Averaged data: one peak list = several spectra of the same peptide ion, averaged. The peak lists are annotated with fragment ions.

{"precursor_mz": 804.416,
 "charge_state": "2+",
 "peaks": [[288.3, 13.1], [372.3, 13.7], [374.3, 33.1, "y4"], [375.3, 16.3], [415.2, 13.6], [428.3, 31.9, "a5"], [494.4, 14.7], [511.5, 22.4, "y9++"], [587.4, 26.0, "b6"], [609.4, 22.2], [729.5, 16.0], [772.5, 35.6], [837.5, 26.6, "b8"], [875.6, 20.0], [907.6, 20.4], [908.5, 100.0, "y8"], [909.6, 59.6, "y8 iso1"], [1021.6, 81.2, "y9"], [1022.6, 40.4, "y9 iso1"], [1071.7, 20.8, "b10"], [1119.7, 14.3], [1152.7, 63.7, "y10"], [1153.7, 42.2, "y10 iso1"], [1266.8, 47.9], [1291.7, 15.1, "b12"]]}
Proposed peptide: GDAVLMLHYAYGAVK
Match confidence: 0.99
Mods: none
Calculated monoisotopic mass: 1606.8177 Da
Residues the ladder does not order: G1-L5, Y9-A10, A13-K15

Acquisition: Taxon: Zea mays. The peptide ions were fragmented by HCD. Fragment masses are of low resolution, good to about 0.5 m/z.